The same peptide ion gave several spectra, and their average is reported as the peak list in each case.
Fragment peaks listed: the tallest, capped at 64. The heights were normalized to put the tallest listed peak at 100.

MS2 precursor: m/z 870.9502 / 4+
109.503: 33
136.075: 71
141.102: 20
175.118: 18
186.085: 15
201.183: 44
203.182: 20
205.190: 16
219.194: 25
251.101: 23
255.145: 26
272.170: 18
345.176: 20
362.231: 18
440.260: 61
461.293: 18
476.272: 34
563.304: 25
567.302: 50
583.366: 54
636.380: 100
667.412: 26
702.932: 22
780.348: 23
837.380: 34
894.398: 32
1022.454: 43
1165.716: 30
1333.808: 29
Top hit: (itraq8)-GNSC(cam)GGGQSSLDYLFGGDAPAPK(itraq8)PVPAPR
Match confidence: confident, 99%
Mods: an iTRAQ 8-plex tag on the N-terminus, carbamidomethylation on C4 and an iTRAQ 8-plex tag on K23; Formula: C138[13C]14H238N42[15N]2O47S; Calculated monoisotopic mass: 3479.7717 Da; Explained intensity: 72%; Bonds covered: 14 of 28; Protein: Protein SPIRAL1 (SPR1, Q9SJW3); Residues the ladder does not order: C4-G5, S9-D18, P20-A21, P22-K23, P24-V25, P26-A27
Assigned peaks:
mz,ion
136.075,imm(Y)
175.118,y1
186.085,int. GQ
255.145,y2-NH3
272.170,y2
362.231,b1
440.260,y4
476.272,b2
563.304,b3
583.366,y8^2
636.380,y6
667.412,y10^2
702.932,y11^2
780.348,b5
837.380,b6
894.398,b7
1022.454,b8
1165.716,y8
1333.808,y10

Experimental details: The analysed material came from Arabidopsis thaliana. Fragment ions were generated by HCD.